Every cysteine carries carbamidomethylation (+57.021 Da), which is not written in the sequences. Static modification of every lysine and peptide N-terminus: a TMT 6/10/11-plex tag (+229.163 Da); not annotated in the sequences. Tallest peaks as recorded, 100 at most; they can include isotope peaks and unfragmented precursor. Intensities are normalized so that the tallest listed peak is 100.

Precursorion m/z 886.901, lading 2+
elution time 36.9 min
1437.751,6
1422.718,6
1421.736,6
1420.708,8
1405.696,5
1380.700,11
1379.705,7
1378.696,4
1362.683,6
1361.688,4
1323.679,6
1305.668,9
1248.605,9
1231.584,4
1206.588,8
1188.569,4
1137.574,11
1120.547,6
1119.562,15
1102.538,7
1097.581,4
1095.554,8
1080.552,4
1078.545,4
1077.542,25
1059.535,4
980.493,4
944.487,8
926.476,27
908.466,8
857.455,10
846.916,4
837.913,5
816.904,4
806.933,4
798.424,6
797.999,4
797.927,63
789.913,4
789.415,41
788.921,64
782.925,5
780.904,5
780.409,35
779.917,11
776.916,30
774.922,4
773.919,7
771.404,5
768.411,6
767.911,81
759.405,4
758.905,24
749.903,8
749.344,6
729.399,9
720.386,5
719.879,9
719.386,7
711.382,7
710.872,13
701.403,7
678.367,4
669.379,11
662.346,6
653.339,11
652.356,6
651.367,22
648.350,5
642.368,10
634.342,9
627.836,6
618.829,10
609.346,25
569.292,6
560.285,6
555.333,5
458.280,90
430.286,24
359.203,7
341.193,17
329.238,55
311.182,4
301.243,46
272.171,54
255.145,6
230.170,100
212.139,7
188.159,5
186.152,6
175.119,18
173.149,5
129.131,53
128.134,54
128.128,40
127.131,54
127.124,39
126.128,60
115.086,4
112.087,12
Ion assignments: 175.119 = y1 +R; 272.171 = y2 +P; 749.344 = y6; 329.238 = b1 +V; 458.280 = b2 +E; 555.333 = b3 +P; 642.368 = b4 +S; 729.399 = b5 +S; 857.455 = b6 +Q; 255.145 = y2-NH3; 341.193 = y3-H3PO4; 651.367 = y6-H3PO4; 926.476 = b7-H3PO4; 1080.552 = b9-H3PO4; 618.829 = b10-H3PO4++; 301.243 = a1; 430.286 = a2; 701.403 = a5; 837.913 = p-H3PO4++; 311.182 = int. PGR; 112.087 = R-NH3 immonium; 230.170 = intact tag; 126.128 = tag reporter; 127.124 = tag reporter; 127.131 = tag reporter; 128.128 = tag reporter; 128.134 = tag reporter; 129.131 = tag reporter
Sequence: VEPSSQS[Phospho]PGRS[Phospho]PR, probability 0.99
Molecular formula: C64[13C]4H116N21[15N]O29P2 | Calculated monoisotopic mass: 1771.7858 Da | Intensity explained: 51% | Bond coverage: 9 of 12 | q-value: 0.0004

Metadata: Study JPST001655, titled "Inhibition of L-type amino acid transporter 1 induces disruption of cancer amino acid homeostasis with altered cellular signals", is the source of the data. Sample source (organism): Homo sapiens. The proteins were cleaved with trypsin. The instrument used was Q Exactive.